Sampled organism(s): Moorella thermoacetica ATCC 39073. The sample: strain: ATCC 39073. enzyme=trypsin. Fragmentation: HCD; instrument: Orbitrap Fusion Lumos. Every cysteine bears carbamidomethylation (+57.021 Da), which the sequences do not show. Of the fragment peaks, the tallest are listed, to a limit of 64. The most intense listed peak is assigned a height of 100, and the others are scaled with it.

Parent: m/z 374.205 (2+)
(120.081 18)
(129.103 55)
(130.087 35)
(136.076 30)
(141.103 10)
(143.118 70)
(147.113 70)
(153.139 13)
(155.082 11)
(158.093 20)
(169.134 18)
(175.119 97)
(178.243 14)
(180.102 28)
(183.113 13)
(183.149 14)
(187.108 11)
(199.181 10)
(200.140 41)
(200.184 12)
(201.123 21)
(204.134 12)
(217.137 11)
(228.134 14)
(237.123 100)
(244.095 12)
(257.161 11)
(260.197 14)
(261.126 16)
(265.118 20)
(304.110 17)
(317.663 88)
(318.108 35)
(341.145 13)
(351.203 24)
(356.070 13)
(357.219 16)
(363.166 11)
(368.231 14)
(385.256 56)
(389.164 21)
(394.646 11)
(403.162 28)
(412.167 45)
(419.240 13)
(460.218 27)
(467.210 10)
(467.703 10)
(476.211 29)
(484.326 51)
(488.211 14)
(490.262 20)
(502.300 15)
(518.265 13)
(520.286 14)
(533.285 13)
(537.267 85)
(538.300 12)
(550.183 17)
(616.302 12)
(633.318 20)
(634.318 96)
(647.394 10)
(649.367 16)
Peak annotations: 147.113 y1 +K, 351.203 y3 +GF, 537.267 y5 +GE, 634.318 y6 +P, 317.663 y6^2, 129.103 y1-H2O, 130.087 y1-NH3, 183.149 a2, 244.095 internal GEG, 341.145 internal PGEG, 488.211 internal PGEGF, 120.081 imm(F)
Candidates:
* LPGEGFK: high
Mods: none; Monoisotopic mass: 746.3963 Da; Bonds covered: 4 of 6; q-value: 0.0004; Measured neutral mass: 746.395 Da; Order taken from the database: G3-E4, G5-F6